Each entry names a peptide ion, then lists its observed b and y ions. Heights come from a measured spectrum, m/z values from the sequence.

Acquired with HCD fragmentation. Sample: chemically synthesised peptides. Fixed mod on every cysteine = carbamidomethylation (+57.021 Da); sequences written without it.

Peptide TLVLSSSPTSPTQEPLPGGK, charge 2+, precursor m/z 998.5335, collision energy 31
147.113(173) [y1]
204.134(460) [y2]
215.139(6309) [b2]
261.156(900) [y3]
314.207(5396) [b3]
358.208(10000) [y4]
427.292(956) [b4]
471.293(329) [y5]
512.277(203) [y10^2+]
514.324(651) [b5]
555.793(134) [y11^2+]
568.345(5684) [y6]
601.356(175) [b6]
654.843(963) [y13^2+]
688.388(222) [b7]
697.388(966) [y7]
698.359(320) [y14^2+]
825.446(357) [y8]
926.494(263) [y9]
973.520(103) [b10]
1023.547(3088) [y10]
1110.579(1151) [y11]
1211.627(460) [y12]
1308.679(5786) [y13]
1395.711(1410) [y14]
1428.722(93) [b14]
1482.743(1119) [y15]
1569.776(1324) [y16]
1638.859(60) [b16]
1682.859(350) [y17]

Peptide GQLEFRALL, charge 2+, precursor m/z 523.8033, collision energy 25
132.102(1548) [y1]
186.087(10000) [b2]
245.186(699) [y2]
299.171(2495) [b3]
316.223(139) [y3]
366.195(113) [b6^2+]
374.721(47) [y6^2+]
401.714(833) [b7^2+]
428.214(803) [b4]
431.263(1509) [y7^2+]
458.256(2170) [b8^2+]
472.324(1096) [y4]
495.293(223) [y8^2+]
575.282(134) [b5]
619.393(4456) [y5]
731.383(574) [b6]
748.435(7158) [y6]
802.421(1609) [b7]
861.519(9888) [y7]
915.505(1694) [b8]

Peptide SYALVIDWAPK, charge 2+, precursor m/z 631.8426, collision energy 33
147.113(1997) [y1]
244.166(5942) [y2]
251.103(8833) [b2]
315.203(1855) [y3]
322.140(10000) [b3]
435.224(2034) [b4]
471.276(187) [y8^2+]
501.282(2234) [y4]
534.292(474) [b5]
616.309(1844) [y5]
729.393(5308) [y6]
828.461(4490) [y7]
941.545(2258) [y8]
1012.583(2754) [y9]

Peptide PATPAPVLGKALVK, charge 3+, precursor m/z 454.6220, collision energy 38
147.113(2379) [y1]
169.097(7925) [b2]
246.181(1271) [y2]
270.145(5825) [b3]
279.702(73) [y5^2+]
308.213(222) [y6^2+]
359.265(1018) [y3]
364.755(504) [y7^2+]
367.198(346) [b4]
414.289(263) [y8^2+]
430.302(1835) [y4]
438.235(10000) [b5]
462.816(3738) [y9^2+]
498.334(558) [y10^2+]
502.300(53) [b11^2+]
535.287(337) [b6]
546.861(355) [y11^2+]
558.397(626) [y5]
615.419(4187) [y6]
634.356(664) [b7]
728.503(4500) [y7]
747.440(35) [b8]
827.571(1091) [y8]
924.624(2119) [y9]
995.661(414) [y10]
1092.714(160) [y11]

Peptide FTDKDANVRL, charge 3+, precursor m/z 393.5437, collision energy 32
132.102(199) [y1]
249.123(347) [b2]
288.203(1051) [y2]
387.271(1953) [y3]
408.240(2334) [y7^2+]
465.754(1376) [y8^2+]
501.314(2010) [y4]
516.278(1379) [y9^2+]
572.352(5537) [y5]
607.272(123) [b5]
678.309(211) [b6]
687.378(10000) [y6]
815.473(2068) [y7]
930.500(300) [y8]

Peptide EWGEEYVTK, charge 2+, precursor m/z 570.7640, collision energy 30
147.113(1240) [y1]
248.160(3655) [y2]
347.229(1484) [y3]
506.243(113) [y8^2+]
510.292(2131) [y4]
639.335(3367) [y5]
768.377(1185) [y6]
825.399(10000) [y7]
1011.478(102) [y8]

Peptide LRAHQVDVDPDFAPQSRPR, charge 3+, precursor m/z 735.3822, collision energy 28
175.119(163) [y1]
272.172(107) [y2]
370.712(461) [y6^2+]
479.764(2551) [y8^2+]
517.773(273) [b9^2+]
537.278(97) [y9^2+]
585.804(10000) [y10^2+]
623.812(245) [b11^2+]
692.852(764) [y12^2+]
697.347(122) [b12^2+]
732.865(224) [b13^2+]
740.416(410) [y6]
820.442(494) [b7]
863.929(115) [y15^2+]
932.458(97) [y16^2+]
966.987(206) [b17^2+]
967.977(200) [y17^2+]
1034.538(4287) [b9]
1170.601(125) [y10]
1246.617(681) [b11]

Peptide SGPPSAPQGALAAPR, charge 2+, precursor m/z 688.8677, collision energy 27
145.061(17) [b2]
175.119(21) [y1]
242.114(491) [b3]
272.172(518) [y2]
339.166(246) [b4]
343.209(342) [y3]
414.246(253) [y4]
426.198(162) [b5]
440.754(190) [y9^2+]
476.272(46) [y10^2+]
497.235(1259) [b6]
527.330(214) [y5]
568.315(274) [y12^2+]
598.367(80) [y6]
616.841(10000) [y13^2+]
645.352(333) [y14^2+]
655.389(277) [y7]
722.347(57) [b8]
783.447(89) [y8]
850.405(80) [b10]
880.500(5063) [y9]
951.537(646) [y10]
963.489(73) [b11]
1034.526(130) [b12]
1038.569(584) [y11]
1105.564(179) [b13]
1135.622(1852) [y12]
1232.675(37) [y13]

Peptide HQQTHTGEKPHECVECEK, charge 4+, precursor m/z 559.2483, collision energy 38
147.113(10000) [y1]
266.125(8638) [b2]
276.155(2783) [y2]
316.649(5420) [b5^2+]
367.172(3359) [b6^2+]
394.183(4153) [b3]
436.186(7285) [y3]
460.204(4856) [b8^2+]
470.888(2849) [b12^3+]
495.231(6606) [b4]
524.232(6079) [b13^3+]
545.718(4353) [y8^2+]
557.255(3154) [b14^3+]
565.229(5552) [y4]
614.270(2988) [y15^3+]
641.308(2737) [b11^2+]
664.297(3606) [y5]
751.324(3098) [y12^2+]
801.848(6323) [y13^2+]
824.328(7480) [y6]
899.900(3818) [b15^2+]
953.370(6416) [y7]
1090.429(2400) [y8]
1187.482(9697) [y9]

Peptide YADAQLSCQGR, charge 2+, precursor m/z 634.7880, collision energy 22
175.119(282) [y1]
232.140(1057) [y2]
235.108(3125) [b2]
350.135(3584) [b3]
360.199(835) [y3]
421.172(2383) [b4]
424.706(358) [y7^2+]
460.224(303) [y8^2+]
517.738(1353) [y9^2+]
520.230(2386) [y4]
549.230(3022) [b5]
553.256(573) [y10^2+]
607.262(10000) [y5]
662.314(3052) [b6]
720.346(7612) [y6]
749.346(686) [b7]
848.404(4485) [y7]
909.377(214) [b8]
919.441(2008) [y8]
1034.468(3972) [y9]
1037.436(348) [b9]
1094.457(111) [b10]
1105.505(540) [y10]

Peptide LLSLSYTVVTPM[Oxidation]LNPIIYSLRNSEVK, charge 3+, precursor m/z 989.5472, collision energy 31
147.113(787) [y1]
227.175(5288) [b2]
246.181(1631) [y2]
314.207(5967) [b3]
375.224(313) [y3]
427.292(538) [b4]
462.256(391) [y4]
514.324(851) [b5]
548.293(369) [y9^2+]
576.299(426) [y5]
604.835(208) [y10^2+]
661.377(84) [y11^2+]
677.387(406) [b6]
709.904(1028) [y12^2+]
732.400(1154) [y6]
766.925(650) [y13^2+]
778.435(467) [b7]
823.467(865) [y14^2+]
845.484(754) [y7]
877.503(342) [b8]
896.985(408) [y15^2+]
932.516(1584) [y8]
945.511(10000) [y16^2+]
976.571(143) [b9]
996.035(5063) [y17^2+]
1045.569(4390) [y18^2+]
1095.104(1984) [y19^2+]
1095.579(4854) [y9]
1145.627(2644) [y20^2+]
1208.663(1819) [y10]
1227.159(1495) [y21^2+]
1270.675(1603) [y22^2+]
1321.747(439) [y11]
1370.733(362) [y24^2+]
1418.800(5479) [y12]
1532.843(1644) [y13]
1645.887(666) [b15]
1645.927(666) [y14]
1792.963(152) [y15]
1890.015(836) [y16]
1991.063(174) [y17]